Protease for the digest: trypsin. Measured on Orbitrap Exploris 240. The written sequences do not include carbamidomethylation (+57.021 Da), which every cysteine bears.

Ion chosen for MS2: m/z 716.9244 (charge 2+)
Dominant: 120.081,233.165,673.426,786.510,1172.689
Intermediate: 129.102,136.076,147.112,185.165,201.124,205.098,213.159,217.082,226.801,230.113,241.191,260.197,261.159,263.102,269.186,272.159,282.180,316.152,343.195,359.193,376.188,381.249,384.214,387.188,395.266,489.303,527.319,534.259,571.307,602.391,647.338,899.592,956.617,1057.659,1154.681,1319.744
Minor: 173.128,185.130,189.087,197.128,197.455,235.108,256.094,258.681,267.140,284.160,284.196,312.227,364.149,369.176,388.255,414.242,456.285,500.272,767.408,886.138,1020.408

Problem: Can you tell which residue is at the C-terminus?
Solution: Lysine, written K.

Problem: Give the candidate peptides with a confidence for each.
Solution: LFDTGIIAITQLK (very strong)

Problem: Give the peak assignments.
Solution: a2 (233.165); F immonium (120.081); y7 (786.510); y11 (1172.689); y6 (673.426); y4 (489.303); y9 (956.617); y10 (1057.659); b2 (261.159); b3 (376.188); int(TQ) (230.113); b5 (534.259); y8 (899.592); y5 (602.391); int(DTGI) (387.188); b6 (647.338); int(DT) (217.082); y2 (260.197); int(FD) (263.102); y12 (1319.744); int(TGI) (272.159); y1 (147.112); y1-H2O (129.102); int(ITQ) (343.195); y11-H2O (1154.681); int(ITQL) (456.285); int(FDT) (364.149); int(GII) (284.196); y3 (388.255); int(DT-CO) (189.087); int(IA) (185.130); int(FD-CO) (235.108)